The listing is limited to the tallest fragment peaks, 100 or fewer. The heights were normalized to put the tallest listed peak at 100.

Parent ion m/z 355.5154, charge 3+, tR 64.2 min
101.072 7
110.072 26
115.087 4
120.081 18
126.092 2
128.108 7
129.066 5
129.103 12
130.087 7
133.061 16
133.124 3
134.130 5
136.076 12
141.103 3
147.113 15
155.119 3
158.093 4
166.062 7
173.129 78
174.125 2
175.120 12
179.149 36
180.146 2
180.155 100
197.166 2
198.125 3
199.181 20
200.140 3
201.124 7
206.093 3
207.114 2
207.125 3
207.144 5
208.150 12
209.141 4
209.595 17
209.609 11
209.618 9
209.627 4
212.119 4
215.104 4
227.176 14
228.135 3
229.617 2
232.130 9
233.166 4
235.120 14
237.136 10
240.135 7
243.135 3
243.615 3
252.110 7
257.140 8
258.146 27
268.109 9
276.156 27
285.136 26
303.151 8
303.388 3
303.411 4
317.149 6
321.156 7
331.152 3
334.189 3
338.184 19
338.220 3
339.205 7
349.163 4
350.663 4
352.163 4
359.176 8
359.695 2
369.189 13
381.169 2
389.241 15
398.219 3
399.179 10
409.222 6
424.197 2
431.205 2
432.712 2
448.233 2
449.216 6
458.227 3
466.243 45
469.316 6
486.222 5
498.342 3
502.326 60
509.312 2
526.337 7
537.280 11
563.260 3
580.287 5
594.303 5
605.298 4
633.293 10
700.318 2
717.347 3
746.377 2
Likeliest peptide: SLFHNPHVN, 99%
Mods: none
Molecular formula: C48H69N15O13
Calculated mass: 1063.5199 Da
Intensity explained: 29%
Backbone bonds with an ion: 7 of 8
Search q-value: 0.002
Taxon: Drosophila melanogaster
Measured neutral mass: 1063.524 Da
Residues the ladder does not order: S1-L2
Identified fragments:
mz,ion
110.072,H immonium
120.081,F immonium
133.061,y1
173.129,a2
201.124,b2
215.104,y2-NH3
232.130,y2
334.189,internal PHV
349.163,internal HNP
350.663,y6-NH3²⁺
352.163,y3-NH3
359.176,y6²⁺
369.189,y3
398.219,internal LFH
399.179,internal FHN
424.197,y7-NH3²⁺
432.712,y7²⁺
448.233,y4-H2O
449.216,y4-NH3
458.227,b8-NH3²⁺
466.243,y4
486.222,internal HNPH
563.260,y5-NH3
580.287,y5
700.318,y6-NH3
717.347,y6

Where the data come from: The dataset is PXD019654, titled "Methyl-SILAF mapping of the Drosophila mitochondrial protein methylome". The sample was obtained from Drosophila melanogaster. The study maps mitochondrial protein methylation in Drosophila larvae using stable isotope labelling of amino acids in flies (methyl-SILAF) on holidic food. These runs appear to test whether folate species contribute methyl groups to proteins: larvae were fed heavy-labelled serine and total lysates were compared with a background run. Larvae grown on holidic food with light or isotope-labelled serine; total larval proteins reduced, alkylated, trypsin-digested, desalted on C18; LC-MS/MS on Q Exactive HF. Proteolysis: trypsin. Acquired with HCD fragmentation.